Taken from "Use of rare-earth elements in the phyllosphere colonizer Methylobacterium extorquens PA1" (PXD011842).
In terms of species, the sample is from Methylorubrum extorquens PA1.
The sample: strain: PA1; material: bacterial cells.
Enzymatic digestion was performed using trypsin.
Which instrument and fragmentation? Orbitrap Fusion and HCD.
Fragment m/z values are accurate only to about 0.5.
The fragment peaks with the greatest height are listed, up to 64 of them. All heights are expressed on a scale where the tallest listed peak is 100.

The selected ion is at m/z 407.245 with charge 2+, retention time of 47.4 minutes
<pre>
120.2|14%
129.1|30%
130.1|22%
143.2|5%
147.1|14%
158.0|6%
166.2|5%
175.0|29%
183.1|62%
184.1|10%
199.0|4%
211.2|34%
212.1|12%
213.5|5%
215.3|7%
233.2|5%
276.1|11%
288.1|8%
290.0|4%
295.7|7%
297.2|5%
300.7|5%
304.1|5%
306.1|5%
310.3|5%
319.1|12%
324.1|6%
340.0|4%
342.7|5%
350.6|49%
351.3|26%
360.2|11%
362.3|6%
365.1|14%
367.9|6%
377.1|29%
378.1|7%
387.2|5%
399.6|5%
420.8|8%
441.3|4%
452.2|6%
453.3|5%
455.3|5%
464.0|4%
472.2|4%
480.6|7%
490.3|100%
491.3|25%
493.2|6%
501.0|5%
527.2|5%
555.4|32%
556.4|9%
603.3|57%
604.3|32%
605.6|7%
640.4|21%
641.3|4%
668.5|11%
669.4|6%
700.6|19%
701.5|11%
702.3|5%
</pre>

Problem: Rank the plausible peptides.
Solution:
1. LPIVDTR	0.95

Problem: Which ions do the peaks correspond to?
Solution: y1 at 175.0 | a2 at 183.1 | b2 at 211.2 | y2 at 276.1 | y6²⁺ at 350.6 | y4-H2O at 472.2 | y4 at 490.3 | y4 13C at 491.3 | y5 at 603.3

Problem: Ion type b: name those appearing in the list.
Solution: b2.

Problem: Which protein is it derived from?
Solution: cellulase (TK0001_4697, A0A2N9AVD0), residues 360 to 366 (other genes whose proteins hold it: 2).

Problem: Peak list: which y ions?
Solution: y1, y2, y4, y5 and y6.

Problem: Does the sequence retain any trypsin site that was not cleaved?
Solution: Missed sites: 0.